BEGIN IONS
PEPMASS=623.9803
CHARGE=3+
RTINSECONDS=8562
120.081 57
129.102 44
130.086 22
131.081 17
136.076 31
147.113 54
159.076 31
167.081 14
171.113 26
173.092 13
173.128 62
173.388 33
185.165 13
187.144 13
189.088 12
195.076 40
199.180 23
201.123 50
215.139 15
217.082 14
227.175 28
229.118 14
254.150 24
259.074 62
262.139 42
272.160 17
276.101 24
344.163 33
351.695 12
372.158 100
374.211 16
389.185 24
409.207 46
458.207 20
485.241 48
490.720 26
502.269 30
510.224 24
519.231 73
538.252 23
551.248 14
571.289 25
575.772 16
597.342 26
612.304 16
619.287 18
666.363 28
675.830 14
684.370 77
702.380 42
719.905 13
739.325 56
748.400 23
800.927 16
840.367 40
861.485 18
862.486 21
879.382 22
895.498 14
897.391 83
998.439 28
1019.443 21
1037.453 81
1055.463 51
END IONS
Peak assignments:
y(1) +K	147.113
y(2) +D	262.139
y(3) +F	409.207
y(4) +E	538.252
y(6) +NS	739.325
y(7) +T	840.367
y(8) +G	897.391
y(9) +T	998.439
y(10) +G	1055.463
b(2) +QM[+15.9949]	276.101
b(3) +L	389.185
b(4) +L	502.269
b(6) +LS	702.380
y(1)-H2O	129.102
y(1)-NH3	130.086
y(8)-H2O	879.382
y(9)-H2O 2+	490.720
y(10)-H2O	1037.453
y(10)-H2O 2+	519.231
y(11)-H2O 2+	575.772
y(12)-H2O 2+	619.287
y(13)-H2O 2+	675.830
b(2)-NH3	259.074
b(3)-NH3	372.158
b(4)-NH3	485.241
b(5)-H2O	597.342
b(6)-H2O	684.370
int(GT-CO)	131.081
int(GT)	159.076
int(LG)	171.113
int(LS-CO)	173.128
int(SE-CO)	189.088
int(LL-CO)	199.180
int(LS)	201.123
int(SE)	217.082
int(LL)	227.175
int(LGT-H2O)	254.150
int(LGT)	272.160
int(M[+15.9949]LL)	374.211
imm. F	120.081
Candidate peptides:
- QM[+15.9949]LLLSLGTGTNSEFDK 99%
Mods: oxidation on M2
Formula: C80H132N20O29S
Precursor error: +0.0 ppm
Intensity explained: 76%
Bond coverage: 13 of 16

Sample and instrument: Cleaved with trypsin. Setup: Orbitrap Fusion, HCD.